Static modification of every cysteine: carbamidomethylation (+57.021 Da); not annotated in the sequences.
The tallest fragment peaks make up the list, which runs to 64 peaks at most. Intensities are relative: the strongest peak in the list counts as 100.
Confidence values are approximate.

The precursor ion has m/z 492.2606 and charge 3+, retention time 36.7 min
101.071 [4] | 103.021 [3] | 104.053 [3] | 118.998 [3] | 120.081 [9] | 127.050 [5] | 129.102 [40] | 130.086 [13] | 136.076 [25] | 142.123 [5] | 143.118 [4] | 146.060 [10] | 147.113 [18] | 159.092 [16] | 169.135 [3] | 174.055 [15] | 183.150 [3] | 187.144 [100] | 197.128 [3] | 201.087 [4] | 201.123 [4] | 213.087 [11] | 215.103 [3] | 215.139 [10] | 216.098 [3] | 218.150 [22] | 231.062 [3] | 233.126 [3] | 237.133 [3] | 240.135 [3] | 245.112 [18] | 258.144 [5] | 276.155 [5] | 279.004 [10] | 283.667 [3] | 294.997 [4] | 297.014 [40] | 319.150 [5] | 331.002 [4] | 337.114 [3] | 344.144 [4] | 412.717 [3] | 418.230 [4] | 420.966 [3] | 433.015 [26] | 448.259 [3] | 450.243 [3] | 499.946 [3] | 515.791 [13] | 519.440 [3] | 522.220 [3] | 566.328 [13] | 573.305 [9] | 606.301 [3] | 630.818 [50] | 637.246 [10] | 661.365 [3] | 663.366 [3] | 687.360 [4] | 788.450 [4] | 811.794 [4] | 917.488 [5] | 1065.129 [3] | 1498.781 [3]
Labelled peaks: 147.11 = y1 +K, 218.15 = y2 +A, 418.23 = y4 +AQ[Deamidated], 788.45 = y7 +EKL, 917.49 = y8 +E, 515.79 = y9++ +L, 573.31 = y10++ +D, 630.82 = y11++ +D, 687.36 = y12++ +I, 215.14 = b2 +TI, 129.10 = y1-H2O, 130.09 = y1-NH3, 201.12 = y2-NH3, 450.24 = y8-H2O++, 197.13 = b2-H2O, 187.14 = a2, 201.09 = internal AQ[Deamidated], 231.06 = internal DD, 240.14 = internal EK-H2O, 258.14 = internal EK, 344.14 = internal IDD
First choice: TIDDLEEKLAQ[Deamidated]AK (0.99)
Elemental formula: C63H107N15O25
Calculated mass: 1473.7563 Da
Intensity explained: 51%
Bond coverage: 9 of 12
Protein's organism: Homo sapiens
Precursor neutral mass: 1473.760 Da

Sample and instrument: organism=Homo sapiens. Sample details: strain: HUVEC; material: endothelial cell lysate immunoprecipitate; genotype: p130Cas 15F mutant overexpression; treatment: untreated; time: 0 min; extract: p130Cas IP; method: nanoLC-MS/MS Q Exactive, label-free DDA. Protease for the digest: trypsin. Dissociation method: HCD.